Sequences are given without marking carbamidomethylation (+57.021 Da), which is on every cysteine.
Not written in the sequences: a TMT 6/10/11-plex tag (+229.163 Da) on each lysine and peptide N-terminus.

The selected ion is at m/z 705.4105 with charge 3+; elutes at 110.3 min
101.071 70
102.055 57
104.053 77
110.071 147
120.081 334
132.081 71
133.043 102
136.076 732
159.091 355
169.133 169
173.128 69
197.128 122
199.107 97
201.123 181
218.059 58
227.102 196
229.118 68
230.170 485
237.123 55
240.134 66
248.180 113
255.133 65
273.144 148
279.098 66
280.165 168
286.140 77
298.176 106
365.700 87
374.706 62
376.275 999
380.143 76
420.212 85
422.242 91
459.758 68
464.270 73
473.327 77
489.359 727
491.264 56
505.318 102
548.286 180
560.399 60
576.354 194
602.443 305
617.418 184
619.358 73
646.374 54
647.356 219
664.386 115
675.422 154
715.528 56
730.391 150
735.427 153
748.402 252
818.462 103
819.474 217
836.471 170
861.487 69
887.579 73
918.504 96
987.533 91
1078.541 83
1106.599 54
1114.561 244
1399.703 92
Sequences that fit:
1) FSISATYDLGDILLK (99%)
Elemental formula: C93[13C]8H162N18[15N]2O28 | Theoretical neutral mass: 2113.2077 Da | Precursor error: +1.0 ppm | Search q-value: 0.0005 | Protein's organism: Bos taurus | Precursor neutral mass: 2113.210 Da | Order not shown by the fragments: F1-S2, I3-S4, Y7-D8, G10-D11
Fragment annotation: 376.275 is y1; 489.359 is y2; 602.443 is y3; 715.528 is y4; 887.579 is y6; 464.270 is b2; 664.386 is b4; 735.427 is b5; 836.471 is b6; 1114.561 is b8; 1399.703 is b11; 646.374 is b4-18; 818.462 is b6-18; 173.128 is SI-28 internal; 201.123 is SI internal; 229.118 is DL internal; 279.098 is YD internal; 286.140 is DLG internal; 380.143 is TYD internal; 120.081 is F immonium; 136.076 is Y immonium; 230.170 is whole tag

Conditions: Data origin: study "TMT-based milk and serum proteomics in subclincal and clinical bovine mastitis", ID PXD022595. The origin of the sample is Bos taurus. The sample: material: serum. Proteolysis was carried out with trypsin. Instrument | Q Exactive.